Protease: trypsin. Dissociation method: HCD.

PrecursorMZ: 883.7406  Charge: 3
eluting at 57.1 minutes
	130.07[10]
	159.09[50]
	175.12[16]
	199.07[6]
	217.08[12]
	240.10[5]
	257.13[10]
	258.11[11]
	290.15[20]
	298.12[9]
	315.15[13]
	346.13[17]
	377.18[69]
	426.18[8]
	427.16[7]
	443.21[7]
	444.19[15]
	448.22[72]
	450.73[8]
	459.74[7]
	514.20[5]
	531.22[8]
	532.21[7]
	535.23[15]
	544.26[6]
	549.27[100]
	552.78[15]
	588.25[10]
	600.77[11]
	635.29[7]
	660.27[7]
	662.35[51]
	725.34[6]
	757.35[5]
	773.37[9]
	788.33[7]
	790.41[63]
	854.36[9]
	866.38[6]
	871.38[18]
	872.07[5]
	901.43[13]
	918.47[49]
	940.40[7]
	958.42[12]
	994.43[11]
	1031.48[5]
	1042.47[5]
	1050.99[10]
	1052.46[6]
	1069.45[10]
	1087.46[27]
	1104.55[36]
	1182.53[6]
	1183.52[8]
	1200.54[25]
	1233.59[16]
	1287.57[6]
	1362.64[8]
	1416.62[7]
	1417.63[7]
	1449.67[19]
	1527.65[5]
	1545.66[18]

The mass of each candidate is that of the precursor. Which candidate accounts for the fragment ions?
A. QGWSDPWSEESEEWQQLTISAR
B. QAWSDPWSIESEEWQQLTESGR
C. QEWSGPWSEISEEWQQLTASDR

C; QEWSGPWSEISEEWQQLTASDR.

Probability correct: 99%
Annotation: 175.12 is y1; 290.15 is y2; 377.18 is y3; 448.22 is y4; 549.27 is y5; 662.35 is y6; 790.41 is y7; 918.47 is y8; 459.74 is y8++; 1104.55 is y9; 552.78 is y9++; 1233.59 is y10; 1362.64 is y11; 1449.67 is y12; 725.34 is y12++; 1031.48 is y17++; 258.11 is b2; 444.19 is b3; 531.22 is b4; 588.25 is b5; 871.38 is b7; 958.42 is b8; 1087.46 is b9; 1200.54 is b10; 1287.57 is b11; 1416.62 is b12; 1545.66 is b13; 450.73 is y8-H2O++; 544.26 is y9-NH3++; 1050.99 is y18-H2O++; 240.10 is b2-H2O; 426.18 is b3-H2O; 427.16 is b3-NH3; 514.20 is b4-NH3; 854.36 is b7-NH3; 940.40 is b8-H2O; 1069.45 is b9-H2O; 1182.53 is b10-H2O; 1183.52 is b10-NH3; 1527.65 is b13-H2O; 199.07 is internal SE-H2O; 217.08 is internal SE; 257.13 is internal QQ; 315.15 is internal WQ; 346.13 is internal SEE; 443.21 is internal WQQ; 532.21 is internal SEEW; 159.09 is imm W; 1417.63 is b12 M+1